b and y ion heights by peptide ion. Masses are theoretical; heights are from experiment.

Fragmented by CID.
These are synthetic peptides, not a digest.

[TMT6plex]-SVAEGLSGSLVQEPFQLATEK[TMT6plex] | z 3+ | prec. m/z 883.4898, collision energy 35
[1518.8365, 11] (y11),
[1486.7950, 56] (b13),
[1419.7681, 11] (y10),
[1357.7524, 22] (b12),
[1291.7096, 44] (y9),
[1229.6938, 44] (b11),
[1162.6670, 100] (y8),
[1130.6255, 22] (b10),
[1081.5808, 22] (y18^2),
[1017.5414, 11] (b9),
[988.5487, 11] (y16^2),
[932.0067, 33] (y15^2),
[930.5094, 22] (b8),
[918.5458, 11] (y6),
[873.4879, 22] (b7),
[859.9799, 33] (y13^2),
[816.4639, 33] (y12^2),
[790.4872, 33] (y5),
[786.4559, 67] (b6),
[759.9219, 33] (y11^2),
[710.3877, 44] (y10^2),
[677.4031, 67] (y4),
[673.3718, 11] (b5),
[646.3584, 33] (y9^2),
[616.3503, 44] (b4),
[606.3660, 78] (y3),
[581.8371, 44] (y8^2),
[505.3183, 33] (y2),
[487.3078, 22] (b3),
[376.2757, 89] (y1)

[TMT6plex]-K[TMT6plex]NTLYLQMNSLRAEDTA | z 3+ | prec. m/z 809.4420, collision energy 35
[1511.7158, 9] (y13),
[1348.6526, 12] (y12),
[1319.8087, 3] (b7),
[1235.5685, 18] (y11),
[1191.7501, 9] (b6),
[1118.6117, 29] (b15^2),
[1107.5099, 32] (y10),
[1078.6661, 9] (b5),
[1061.0981, 26] (b14^2),
[996.5769, 12] (b13^2),
[976.4694, 26] (y9),
[961.0583, 15] (b12^2),
[920.4489, 9] (y16^2),
[915.6028, 15] (b4),
[883.0078, 12] (b11^2),
[863.4274, 9] (y15^2),
[862.4265, 24] (y8),
[826.4658, 12] (b10^2),
[782.9497, 47] (b9^2),
[775.3945, 26] (y7),
[756.3616, 26] (y13^2),
[725.9282, 26] (b8^2),
[701.4710, 15] (b2),
[674.8299, 6] (y12^2),
[662.3104, 18] (y6),
[660.4080, 100] (b7^2),
[618.2879, 6] (y11^2),
[596.3787, 38] (b6^2),
[587.4281, 9] (b1),
[539.8367, 97] (b5^2),
[458.3050, 47] (b4^2),
[401.7630, 21] (b3^2),
[351.2392, 6] (b2^2)

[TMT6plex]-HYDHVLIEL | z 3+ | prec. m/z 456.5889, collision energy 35
[618.8323, 100] (b8^2),
[554.3110, 20] (b7^2),
[497.7690, 10] (b6^2),
[441.2270, 3] (b5^2),
[261.1445, 1] (y2),
[132.1019, 2] (y1)

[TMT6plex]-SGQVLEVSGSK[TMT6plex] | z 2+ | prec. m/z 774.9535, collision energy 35
[1232.7048, 20] (y10),
[1175.6833, 8] (y9),
[1173.6312, 12] (b10),
[1086.5992, 8] (b9),
[1047.6248, 32] (y8),
[1029.5778, 26] (b8),
[948.5563, 77] (y7),
[942.5458, 56] (b7),
[843.4774, 100] (b6),
[835.4723, 61] (y6),
[714.4348, 53] (b5),
[706.4297, 81] (y5),
[607.3613, 96] (y4),
[601.3507, 67] (b4),
[520.3292, 39] (y3),
[502.2823, 62] (b3),
[474.7818, 14] (y7^2),
[463.3078, 14] (y2),
[376.2757, 19] (y1),
[374.2237, 9] (b2),
[317.2022, 10] (b1)

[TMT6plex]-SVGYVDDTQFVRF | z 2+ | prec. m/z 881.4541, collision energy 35
[1445.7059, 8] (y12),
[1440.7208, 3] (b11),
[1346.6376, 17] (y11),
[1341.6525, 6] (b10),
[1289.6161, 5] (y10),
[1194.5840, 9] (b9),
[1126.5527, 9] (y9),
[1066.5254, 5] (b8),
[1027.4844, 10] (y8),
[965.4777, 79] (b7),
[912.4574, 47] (y7),
[850.4508, 61] (b6),
[798.9146, 55] (b12^2),
[797.4304, 100] (y6),
[735.4238, 15] (b5),
[696.3828, 3] (y5),
[636.3555, 19] (b4),
[568.3242, 3] (y4),
[473.2921, 8] (b3),
[421.2558, 1] (y3),
[416.2707, 8] (b2),
[322.1874, 1] (y2),
[317.2022, 7] (b1)

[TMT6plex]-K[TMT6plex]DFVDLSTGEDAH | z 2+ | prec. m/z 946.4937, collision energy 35
[1736.9106, 11] (b12),
[1665.8735, 11] (b11),
[1550.8467, 4] (b10),
[1421.8041, 2] (b9),
[1364.7826, 2] (b8),
[1305.5593, 2] (y12),
[1263.7349, 5] (b7),
[1190.5323, 11] (y11),
[1176.7029, 12] (b6),
[1063.6188, 51] (b5),
[1043.4640, 1] (y10),
[948.5919, 2] (b4),
[868.9590, 52] (b12^2),
[849.5234, 6] (b3),
[833.4404, 100] (b11^2),
[829.3687, 25] (y8),
[775.9269, 9] (b10^2),
[716.2845, 6] (y7),
[711.4056, 3] (b9^2),
[702.4550, 26] (b2),
[682.8950, 3] (b8^2),
[632.3711, 2] (b7^2),
[629.2526, 5] (y6),
[588.8551, 4] (b6^2),
[587.4281, 5] (b1),
[528.2049, 3] (y5),
[342.1408, 2] (y3)

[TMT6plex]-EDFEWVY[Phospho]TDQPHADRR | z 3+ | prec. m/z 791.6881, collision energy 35
[1623.7064, 11] (y12),
[1622.6614, 11] (b10),
[1494.6028, 31] (b9),
[1379.5758, 2] (b8),
[1338.5586, 2] (y10),
[1278.5282, 8] (b7),
[1099.9728, 16] (b15^2),
[1095.5291, 2] (y9),
[1035.4985, 18] (b6),
[1021.9222, 100] (b14^2),
[1007.9258, 6] (y15^2),
[994.4813, 2] (y8),
[964.4087, 12] (b13^2),
[950.4124, 19] (y14^2),
[936.4301, 14] (b5),
[928.8901, 11] (b12^2),
[879.4543, 3] (y7),
[876.8781, 5] (y13^2),
[751.3958, 27] (y6),
[750.3508, 36] (b4),
[719.3172, 8] (y11^2),
[669.7830, 4] (y10^2),
[654.3430, 5] (y5),
[621.3082, 4] (b3),
[548.2681, 8] (y9^2),
[517.2841, 3] (y4),
[497.7443, 12] (y8^2),
[474.2397, 21] (b2),
[446.2470, 4] (y3),
[440.2308, 28] (y7^2),
[376.2015, 30] (y6^2),
[359.2128, 4] (b1),
[331.2201, 20] (y2),
[327.6751, 6] (y5^2),
[259.1457, 1] (y4^2)

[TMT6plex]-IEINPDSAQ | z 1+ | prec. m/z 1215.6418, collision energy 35
[1069.5728, 68] (b8),
[998.5356, 26] (b7),
[911.5035, 100] (b6),
[873.3948, 2] (y8),
[796.4766, 8] (b5),
[699.4238, 82] (b4),
[631.2682, 2] (y6),
[585.3809, 27] (b3),
[517.2253, 6] (y5),
[472.2969, 27] (b2),
[343.2543, 2] (b1)

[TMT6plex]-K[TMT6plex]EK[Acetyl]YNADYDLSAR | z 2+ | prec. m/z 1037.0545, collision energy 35
[1898.9900, 7] (b12),
[1827.9529, 1] (b11),
[1740.9209, 2] (b10),
[1627.8368, 49] (b9),
[1512.8098, 4] (b8),
[1486.6809, 9] (y12),
[1357.6383, 15] (y11),
[1349.7466, 100] (b7),
[1234.7196, 8] (b6),
[1187.5327, 9] (y10),
[1163.6825, 12] (b5),
[1049.6395, 6] (b4),
[1024.4694, 5] (y9),
[949.9987, 9] (b12^2),
[914.4801, 9] (b11^2),
[910.4265, 8] (y8),
[886.5762, 16] (b3),
[870.9641, 12] (b10^2),
[839.3893, 6] (y7),
[814.4221, 43] (b9^2),
[756.9086, 1] (b8^2),
[743.8441, 1] (y12^2),
[724.3624, 89] (y6),
[716.4707, 15] (b2),
[675.3769, 22] (b7^2),
[617.8635, 3] (b6^2),
[587.4281, 17] (b1),
[561.2991, 4] (y5),
[446.2722, 71] (y4),
[333.1881, 2] (y3)

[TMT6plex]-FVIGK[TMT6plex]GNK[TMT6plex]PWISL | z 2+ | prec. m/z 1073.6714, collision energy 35
[1770.1042, 7] (y12),
[1671.0358, 9] (y11),
[1557.9517, 22] (y10),
[1531.9928, 15] (b8),
[1500.9303, 5] (y9),
[1174.7349, 13] (b7),
[1143.6724, 12] (y8),
[1086.6509, 1] (y7),
[1060.6919, 5] (b6),
[1008.1241, 38] (b12^2),
[1003.6705, 15] (b5),
[972.6080, 9] (y6),
[964.6081, 100] (b11^2),
[908.0660, 55] (b10^2),
[885.5557, 26] (y12^2),
[836.0215, 9] (y11^2),
[815.0264, 15] (b9^2),
[779.4795, 12] (y10^2),
[766.5000, 50] (b8^2),
[750.9688, 5] (y9^2),
[646.4125, 1] (b4),
[615.3501, 5] (y5),
[589.3911, 10] (b3),
[572.3398, 3] (y8^2),
[543.8291, 2] (y7^2),
[530.8496, 3] (b6^2),
[476.3070, 14] (b2),
[377.2386, 9] (b1)

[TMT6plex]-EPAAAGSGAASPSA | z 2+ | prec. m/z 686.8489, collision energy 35
[1099.5581, 100] (b11),
[1014.4850, 18] (y13),
[1012.5261, 44] (b10),
[941.4890, 15] (b9),
[870.4518, 2] (b8),
[846.3952, 3] (y11),
[813.4304, 5] (b7),
[775.3581, 6] (y10),
[726.3984, 3] (b6),
[704.3210, 7] (y9),
[669.3769, 51] (b5),
[647.2995, 6] (y8),
[598.3398, 15] (b4),
[560.2675, 4] (y7),
[527.3027, 7] (b3),
[503.2460, 2] (y6),
[456.2656, 1] (b2),
[432.2089, 5] (y5),
[361.1718, 22] (y4),
[359.2128, 13] (b1),
[274.1397, 55] (y3)

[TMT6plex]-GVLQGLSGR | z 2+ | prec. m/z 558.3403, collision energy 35
[941.5618, 40] (b8),
[884.5403, 49] (b7),
[829.4890, 25] (y8),
[797.5082, 100] (b6),
[730.4206, 78] (y7),
[684.4242, 92] (b5),
[627.4027, 76] (b4),
[617.3365, 31] (y6),
[499.3441, 67] (b3),
[489.2780, 40] (y5),
[432.2565, 7] (y4),
[415.2481, 4] (y8^2),
[386.2601, 69] (b2),
[319.1725, 12] (y3),
[287.1917, 36] (b1),
[232.1404, 7] (y2),
[216.6319, 2] (y4^2),
[175.1190, 14] (y1)

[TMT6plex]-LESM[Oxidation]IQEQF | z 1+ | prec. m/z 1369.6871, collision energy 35
[1204.6082, 100] (b8),
[1076.5496, 74] (b7),
[1027.4401, 1] (y8),
[947.5070, 39] (b6),
[898.3975, 1] (y7),
[819.4484, 29] (b5),
[706.3643, 21] (b4),
[559.3289, 20] (b3),
[472.2969, 20] (b2)

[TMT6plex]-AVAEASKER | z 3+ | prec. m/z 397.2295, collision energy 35
[758.4246, 7] (b6),
[719.3682, 7] (y6),
[671.3926, 23] (b5),
[600.3555, 100] (b4),
[590.3256, 37] (y5),
[519.2885, 63] (y4),
[508.2847, 43] (b8^2),
[471.3128, 70] (b3),
[445.2405, 17] (y8^2),
[443.7634, 13] (b7^2),
[432.2565, 50] (y3),
[400.2757, 10] (b2),
[360.1878, 33] (y6^2),
[304.1616, 37] (y2),
[301.2073, 27] (b1),
[295.6665, 100] (y5^2),
[260.1479, 27] (y4^2),
[216.6319, 10] (y3^2),
[175.1190, 47] (y1)